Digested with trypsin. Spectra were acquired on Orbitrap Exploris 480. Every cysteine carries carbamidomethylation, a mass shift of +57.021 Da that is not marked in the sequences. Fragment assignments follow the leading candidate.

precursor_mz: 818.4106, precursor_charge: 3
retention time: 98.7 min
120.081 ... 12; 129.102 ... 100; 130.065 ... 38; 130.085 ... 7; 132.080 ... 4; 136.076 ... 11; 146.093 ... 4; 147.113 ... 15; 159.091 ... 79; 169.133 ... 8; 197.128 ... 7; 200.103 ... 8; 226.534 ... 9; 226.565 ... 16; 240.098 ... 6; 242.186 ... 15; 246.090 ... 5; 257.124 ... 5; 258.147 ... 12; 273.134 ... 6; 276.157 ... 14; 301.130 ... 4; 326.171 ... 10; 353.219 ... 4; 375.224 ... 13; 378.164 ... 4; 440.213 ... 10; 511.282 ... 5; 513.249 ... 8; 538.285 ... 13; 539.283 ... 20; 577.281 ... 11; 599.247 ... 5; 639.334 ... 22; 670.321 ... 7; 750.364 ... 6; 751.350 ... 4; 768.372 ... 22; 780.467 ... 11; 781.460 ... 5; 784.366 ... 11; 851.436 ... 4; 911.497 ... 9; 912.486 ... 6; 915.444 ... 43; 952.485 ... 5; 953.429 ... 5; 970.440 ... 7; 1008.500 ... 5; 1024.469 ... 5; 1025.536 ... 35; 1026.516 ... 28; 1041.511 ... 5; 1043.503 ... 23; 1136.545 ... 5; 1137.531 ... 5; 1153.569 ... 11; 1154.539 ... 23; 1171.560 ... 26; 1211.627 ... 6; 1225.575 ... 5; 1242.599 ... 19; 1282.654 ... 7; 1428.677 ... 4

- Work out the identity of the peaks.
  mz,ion
147.11,y1
276.16,y2
375.22,y3
538.29,y4
639.33,y5
768.37,y6
915.44,y7
1043.50,y8
1171.56,y9
1242.60,y10
1428.68,y11
242.19,b2
780.47,b7
911.50,b8
1025.54,b9
1211.63,b10
1282.65,b11
129.10,y1-18
130.09,y1-17
258.15,y2-18
750.36,y6-18
751.35,y6-17
513.25,y8-18(2+)
1154.54,y9-17
577.28,y9-18(2+)
1225.58,y10-17
169.13,int PV-28
197.13,int PV
200.10,int AQ
246.09,int MN
257.12,int QQ
273.13,int NW-28
301.13,int NW
326.17,int PVE
378.16,int FET
440.21,int PVEN
539.28,int PVENV
670.32,int PVENVM
120.08,F immonium
136.08,Y immonium
159.09,W immonium

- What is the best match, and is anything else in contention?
    IKPVENVMNWAQQFETYVEK - 99%

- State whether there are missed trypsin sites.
  None.